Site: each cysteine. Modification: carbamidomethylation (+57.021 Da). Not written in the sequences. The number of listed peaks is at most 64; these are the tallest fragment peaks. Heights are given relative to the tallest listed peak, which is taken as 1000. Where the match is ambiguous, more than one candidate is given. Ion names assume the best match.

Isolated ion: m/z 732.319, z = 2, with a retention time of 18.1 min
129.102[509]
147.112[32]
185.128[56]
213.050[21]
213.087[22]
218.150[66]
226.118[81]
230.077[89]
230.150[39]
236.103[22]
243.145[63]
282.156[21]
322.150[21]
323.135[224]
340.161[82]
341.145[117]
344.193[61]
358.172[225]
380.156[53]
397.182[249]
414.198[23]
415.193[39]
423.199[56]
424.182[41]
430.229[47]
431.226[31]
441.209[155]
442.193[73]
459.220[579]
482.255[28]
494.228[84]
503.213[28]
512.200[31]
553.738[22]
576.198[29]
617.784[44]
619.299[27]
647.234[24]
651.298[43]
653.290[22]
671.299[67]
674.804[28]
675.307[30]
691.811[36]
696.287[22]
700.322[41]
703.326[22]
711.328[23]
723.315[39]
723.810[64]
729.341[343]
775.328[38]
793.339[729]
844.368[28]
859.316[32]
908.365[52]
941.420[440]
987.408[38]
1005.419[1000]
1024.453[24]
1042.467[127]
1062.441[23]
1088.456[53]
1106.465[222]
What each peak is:
y1-H2O+	129.10
y1+	147.11
b2-NH3+	213.05
internal PD	213.09
y2+	218.15
b2+	230.08
internal KT	230.15
internal NK	243.15
b3-H2O+	340.16
b3-NH3+	341.15
internal NKT	344.19
b3+	358.17
y4-CH4SO+	430.23
a4+	431.23
b4-H2O+	441.21
b4-NH3+	442.19
b4+	459.22
y4+	494.23
y9++	503.21
internal PDPSD	512.20
y10++	553.74
internal PSDM(ox)E	576.20
y11++	617.78
internal PSDM(ox)EA	647.23
b6-H2O+	653.29
b6+	671.30
y12++	674.80
y12++ M+1	675.31
y6+	696.29
p-CH4SO++	700.32
p-H2O++	723.32
p-NH3++	723.81
y7-CH4SO+	729.34
y7-H2O+	775.33
y7+	793.34
y8-CH4SO+	844.37
y8+	908.37
y9-CH4SO+	941.42
y9-H2O+	987.41
y9+	1005.42
y10-CH4SO+	1042.47
y10-H2O+	1088.46
y10+	1106.47
Sequences that fit: {"DNKTPDPSDM(ox)EAK": 0.99}
PTMs: oxidation on M10; Monoisotopic mass: 1462.6246 Da; Residues whose order the peaks leave open: S8-D9, M10-E11

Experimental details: Taxon: Prevotella intermedia ATCC 25611 = DSM 20706. Sample details: strain: ATCC 25611. Enzyme used for proteolysis: trypsin. Spectra from Orbitrap Fusion Lumos.